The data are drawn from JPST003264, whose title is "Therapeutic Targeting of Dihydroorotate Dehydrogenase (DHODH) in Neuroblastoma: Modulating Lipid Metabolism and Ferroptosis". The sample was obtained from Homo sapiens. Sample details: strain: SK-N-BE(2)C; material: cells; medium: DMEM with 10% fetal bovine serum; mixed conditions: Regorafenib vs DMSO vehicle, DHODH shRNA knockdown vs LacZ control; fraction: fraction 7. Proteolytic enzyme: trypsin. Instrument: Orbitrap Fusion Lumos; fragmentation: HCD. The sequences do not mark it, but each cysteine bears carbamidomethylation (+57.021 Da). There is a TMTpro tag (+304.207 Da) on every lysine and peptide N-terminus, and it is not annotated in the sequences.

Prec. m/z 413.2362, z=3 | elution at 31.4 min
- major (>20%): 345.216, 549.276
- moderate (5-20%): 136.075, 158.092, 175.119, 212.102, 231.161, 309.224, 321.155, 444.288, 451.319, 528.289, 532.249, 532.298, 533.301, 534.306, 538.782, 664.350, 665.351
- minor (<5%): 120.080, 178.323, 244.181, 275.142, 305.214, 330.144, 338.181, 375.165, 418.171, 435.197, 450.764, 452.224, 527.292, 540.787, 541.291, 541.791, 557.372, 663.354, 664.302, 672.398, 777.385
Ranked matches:
* RIDPNYR: firm, 99%
Mods: only the fixed ones; Molecular formula: C48[13C]7H89N15[15N]2O15; Calculated mass: 1236.6900 Da; Mass error: -2.6 ppm; Share of listed intensity explained: 71%; Bond coverage: 6 of 6; Protein's organism: Homo sapiens; Observed mass: 1236.687 Da
Peak assignments:
175.119: y1
338.181: y2
452.224: y3
549.276: y4
275.142: y4++
664.302: y5
777.385: y6
231.161: b1++
345.216: b3++
450.764: b5++
532.298: b6++
158.092: y1-NH3
321.155: y2-NH3
435.197: y3-NH3
532.249: y4-NH3
557.372: b2-NH3
672.398: b3-NH3
212.102: int. PN
375.165: int. PNY
136.075: Y immonium
305.214: tag ion